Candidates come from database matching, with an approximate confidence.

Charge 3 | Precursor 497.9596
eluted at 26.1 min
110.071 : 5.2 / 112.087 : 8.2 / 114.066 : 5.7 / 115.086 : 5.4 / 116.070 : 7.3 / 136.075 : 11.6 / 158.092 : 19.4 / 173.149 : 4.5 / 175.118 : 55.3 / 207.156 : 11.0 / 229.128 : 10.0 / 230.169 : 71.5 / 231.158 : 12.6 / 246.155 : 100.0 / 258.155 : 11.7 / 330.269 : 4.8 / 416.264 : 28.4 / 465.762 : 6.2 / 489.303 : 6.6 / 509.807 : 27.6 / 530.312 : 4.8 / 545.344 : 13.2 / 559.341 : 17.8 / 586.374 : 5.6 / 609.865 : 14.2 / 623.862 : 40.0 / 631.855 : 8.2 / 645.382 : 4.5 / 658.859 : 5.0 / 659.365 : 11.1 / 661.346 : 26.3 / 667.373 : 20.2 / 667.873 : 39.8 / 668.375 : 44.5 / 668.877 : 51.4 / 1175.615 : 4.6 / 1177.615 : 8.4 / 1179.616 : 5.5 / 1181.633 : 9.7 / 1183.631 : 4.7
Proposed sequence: (+229.16)-KMGDK(+229.16)VEAR
How sure: 0.65
Next best: K(+229.16)MGDK(+229.16)VEAR (0.25)
The fragments leave the site open.
Marked peaks, taking the likeliest candidate:
- 175.118: y1
- 246.155: y2
- 416.264: y5^2
- 489.303: b2
- 661.346: b4
- 509.807: b5^2
- 559.341: b6^2
- 623.862: b7^2
- 158.092: y1-NH3
- 229.128: y2-NH3
- 330.269: a1
- 530.312: internal GDK(+229.16)
- 586.374: internal K(+229.16)VE
- 112.087: imm R-NH3
- 230.169: intact tag

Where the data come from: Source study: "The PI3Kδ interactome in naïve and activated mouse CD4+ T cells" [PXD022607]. Organism: Mus musculus. enzyme=trypsin. Spectra from Q Exactive Plus, fragmentation method HCD.